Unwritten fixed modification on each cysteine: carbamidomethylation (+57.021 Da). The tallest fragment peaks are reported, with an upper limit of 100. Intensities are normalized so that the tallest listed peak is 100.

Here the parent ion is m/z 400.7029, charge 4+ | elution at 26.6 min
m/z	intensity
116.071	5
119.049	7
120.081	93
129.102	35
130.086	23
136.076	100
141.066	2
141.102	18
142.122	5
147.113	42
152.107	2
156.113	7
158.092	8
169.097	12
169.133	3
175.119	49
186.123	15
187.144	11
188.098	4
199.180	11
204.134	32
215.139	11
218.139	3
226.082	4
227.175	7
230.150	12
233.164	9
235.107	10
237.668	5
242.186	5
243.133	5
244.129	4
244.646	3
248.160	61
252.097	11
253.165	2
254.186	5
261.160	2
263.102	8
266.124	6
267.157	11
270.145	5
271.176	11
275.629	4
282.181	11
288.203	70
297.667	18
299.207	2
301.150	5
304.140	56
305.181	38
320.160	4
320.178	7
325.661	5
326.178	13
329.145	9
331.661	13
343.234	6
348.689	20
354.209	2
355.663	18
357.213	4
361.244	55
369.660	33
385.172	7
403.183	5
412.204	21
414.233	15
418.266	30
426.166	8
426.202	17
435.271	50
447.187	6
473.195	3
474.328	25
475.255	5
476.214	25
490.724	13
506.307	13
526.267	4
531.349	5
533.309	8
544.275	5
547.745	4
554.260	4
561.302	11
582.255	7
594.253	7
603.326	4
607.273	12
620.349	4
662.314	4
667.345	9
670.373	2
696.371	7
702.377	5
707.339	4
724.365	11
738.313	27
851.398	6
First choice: HQHFGMIENAFIR - very high
PTMs: none | Formula: C72H106N22O18S | Calculated monoisotopic mass: 1598.7776 Da | Intensity explained: 34% | Cleavages seen: 11 of 12 | Protein match: Bacterial stress protein (yceC, C7G893) | Residues: 133-145 | Neutral mass: 1598.782 Da | Order not shown by the fragments: H1-Q2
Peak assignments: imm. F at 120.081, y1-NH3 at 158.092, y1 at 175.119, y3^2 at 218.139, b2 at 266.124, y2-NH3 at 271.176, b4^2 at 275.629, y2 at 288.203, b5^2 at 304.140, b6^2 at 369.660, b3-H2O at 385.172, b3 at 403.183, b7^2 at 426.202, y3 at 435.271, internal-HFGM at 473.195, b8^2 at 490.724, y4 at 506.307, b9^2 at 547.745, y5-NH3 at 603.326, b5 at 607.273, y5 at 620.349, b6 at 738.313, b7 at 851.398

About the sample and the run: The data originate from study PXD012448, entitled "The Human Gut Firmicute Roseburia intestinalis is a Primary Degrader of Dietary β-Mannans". The sample under study is from Roseburia intestinalis L1-82. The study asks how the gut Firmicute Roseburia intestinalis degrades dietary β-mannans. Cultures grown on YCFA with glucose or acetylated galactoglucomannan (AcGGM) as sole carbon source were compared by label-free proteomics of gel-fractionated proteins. The sample: strain: L1-82; genome: PRJNA30005; medium: YCFA with 0.5% glucose; time: mid-exponential phase. The proteins were cleaved with trypsin. Instrument and fragmentation method: Q Exactive, HCD.